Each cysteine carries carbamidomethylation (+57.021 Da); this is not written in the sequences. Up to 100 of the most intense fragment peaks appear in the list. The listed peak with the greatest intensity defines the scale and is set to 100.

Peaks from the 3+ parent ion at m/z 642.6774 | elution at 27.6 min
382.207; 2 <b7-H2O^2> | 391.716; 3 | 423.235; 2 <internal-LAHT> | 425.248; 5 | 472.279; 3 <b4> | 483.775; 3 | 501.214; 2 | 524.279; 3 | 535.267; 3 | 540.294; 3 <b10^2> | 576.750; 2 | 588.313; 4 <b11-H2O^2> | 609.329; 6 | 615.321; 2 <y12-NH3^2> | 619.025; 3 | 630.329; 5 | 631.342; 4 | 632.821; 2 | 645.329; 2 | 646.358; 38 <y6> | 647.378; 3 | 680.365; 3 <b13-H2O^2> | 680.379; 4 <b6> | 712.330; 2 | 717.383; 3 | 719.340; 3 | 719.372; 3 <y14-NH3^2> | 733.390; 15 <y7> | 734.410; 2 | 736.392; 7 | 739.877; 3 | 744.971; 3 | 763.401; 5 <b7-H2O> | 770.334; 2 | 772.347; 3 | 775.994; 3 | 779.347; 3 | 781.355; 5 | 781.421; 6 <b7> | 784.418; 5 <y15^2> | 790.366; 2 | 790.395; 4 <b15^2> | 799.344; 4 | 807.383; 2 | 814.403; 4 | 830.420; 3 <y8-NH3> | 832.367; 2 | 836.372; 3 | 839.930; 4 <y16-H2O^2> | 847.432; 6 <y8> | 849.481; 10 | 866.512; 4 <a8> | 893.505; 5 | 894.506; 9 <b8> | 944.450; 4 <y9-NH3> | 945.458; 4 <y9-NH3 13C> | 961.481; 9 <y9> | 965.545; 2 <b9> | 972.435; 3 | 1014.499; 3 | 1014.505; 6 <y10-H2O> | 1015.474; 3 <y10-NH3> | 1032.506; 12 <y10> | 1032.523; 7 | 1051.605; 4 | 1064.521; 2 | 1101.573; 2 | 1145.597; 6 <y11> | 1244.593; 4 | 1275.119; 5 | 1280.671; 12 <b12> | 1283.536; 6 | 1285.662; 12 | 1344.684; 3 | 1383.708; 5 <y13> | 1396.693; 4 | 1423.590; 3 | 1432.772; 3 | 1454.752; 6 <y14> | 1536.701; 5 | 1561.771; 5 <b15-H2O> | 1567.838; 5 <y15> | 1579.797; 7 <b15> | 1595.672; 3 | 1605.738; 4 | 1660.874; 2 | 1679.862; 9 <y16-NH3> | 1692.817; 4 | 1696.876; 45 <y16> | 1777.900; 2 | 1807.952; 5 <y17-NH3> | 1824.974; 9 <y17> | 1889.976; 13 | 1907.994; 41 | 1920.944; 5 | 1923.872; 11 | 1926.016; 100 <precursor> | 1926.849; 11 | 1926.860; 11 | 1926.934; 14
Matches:
1. TKELAHTIANNSPMAISK | 0.99
PTMs: none; Precursor error: +3.3 ppm; Bonds covered: 13 of 17; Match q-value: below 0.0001; Measured neutral mass: 1925.010 Da; Residues the ladder does not order: P13-A15, I16-K18

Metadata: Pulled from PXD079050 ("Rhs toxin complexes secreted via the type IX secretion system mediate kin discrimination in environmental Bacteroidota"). The sample was prepared from Chryseobacterium nematophagum. The sample: material: culture supernatant (secreted proteins); time: overnight culture; extract: TCA precipitation. Proteins were digested with trypsin. Spectrometer: timsTOF HT.